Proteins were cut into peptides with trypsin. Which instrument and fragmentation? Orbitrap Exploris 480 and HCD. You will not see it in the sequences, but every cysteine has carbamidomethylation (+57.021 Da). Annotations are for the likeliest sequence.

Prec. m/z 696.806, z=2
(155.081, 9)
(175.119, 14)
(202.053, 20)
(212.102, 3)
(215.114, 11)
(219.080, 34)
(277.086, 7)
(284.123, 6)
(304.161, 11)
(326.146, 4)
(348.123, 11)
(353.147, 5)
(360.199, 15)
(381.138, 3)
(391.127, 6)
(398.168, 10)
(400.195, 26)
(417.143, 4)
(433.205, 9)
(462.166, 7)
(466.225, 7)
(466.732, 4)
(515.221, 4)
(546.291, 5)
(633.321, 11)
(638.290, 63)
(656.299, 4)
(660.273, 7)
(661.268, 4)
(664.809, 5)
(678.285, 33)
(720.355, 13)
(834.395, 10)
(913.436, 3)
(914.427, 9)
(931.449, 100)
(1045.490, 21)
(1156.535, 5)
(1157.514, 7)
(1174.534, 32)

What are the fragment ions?
y1+ at 175.12, y2+ at 304.16, y3+ at 433.21, y4+ at 546.29, y5+ at 633.32, y6+ at 720.36, y7+ at 834.40, y8+ at 931.45, y8++ at 466.23, y9+ at 1045.49, y10+ at 1174.53, b2+ at 219.08, b3+ at 348.12, b4+ at 462.17, y8-H2O+ at 913.44, y8-NH3+ at 914.43, y10-NH3+ at 1157.51, b2-CH4SO+ at 155.08, b3-CH4SO+ at 284.12, b4-CH4SO+ at 398.17, precursor-CH4SO++ at 664.81, int(NP) at 212.10, int(M[+15.9949]E) at 277.09, int(NPN) at 326.15, int(M[+15.9949]EN) at 391.13

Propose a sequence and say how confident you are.
AM[+15.9949]ENPNSSIEER
Est. probability: 99%
Runners-up: none

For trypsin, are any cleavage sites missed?
Zero missed sites.

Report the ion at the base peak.
m/z 931.449 corresponds to y8+, i.e. the last 8 residues (PNSSIEER), charge 1+.

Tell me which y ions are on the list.
y1, y2, y3, y4, y5, y6, y7, y8, y9 and y10.

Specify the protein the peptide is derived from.
carnitine O-palmitoyltransferase (101737109, A0A8R2AIX3), residues 616 to 627.